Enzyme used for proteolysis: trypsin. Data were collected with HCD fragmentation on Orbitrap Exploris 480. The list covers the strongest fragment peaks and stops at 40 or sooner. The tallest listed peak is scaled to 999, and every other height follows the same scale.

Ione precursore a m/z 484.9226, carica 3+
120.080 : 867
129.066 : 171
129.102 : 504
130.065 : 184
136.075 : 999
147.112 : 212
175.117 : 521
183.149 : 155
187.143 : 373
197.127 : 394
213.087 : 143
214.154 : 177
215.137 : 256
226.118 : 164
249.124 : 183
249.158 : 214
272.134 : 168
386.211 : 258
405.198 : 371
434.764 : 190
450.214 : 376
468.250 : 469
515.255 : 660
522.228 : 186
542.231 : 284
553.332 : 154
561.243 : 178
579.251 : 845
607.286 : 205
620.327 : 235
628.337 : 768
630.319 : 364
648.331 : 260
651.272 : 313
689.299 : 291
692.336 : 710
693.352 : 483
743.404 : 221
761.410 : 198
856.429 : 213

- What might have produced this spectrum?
  EKVQYLLEQM(ox)R
Match confidence: almost certain
Runners-up: none

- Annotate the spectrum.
  y1	175.117
y3	450.214
y4	579.251
y5	692.336
b5	648.331
b6	761.410
y3-CH4SO	386.211
y4-CH4SO	515.255
y4-H2O	561.243
y5-CH4SO	628.337
b5-H2O	630.319
b6-H2O	743.404
imm(Y)	136.075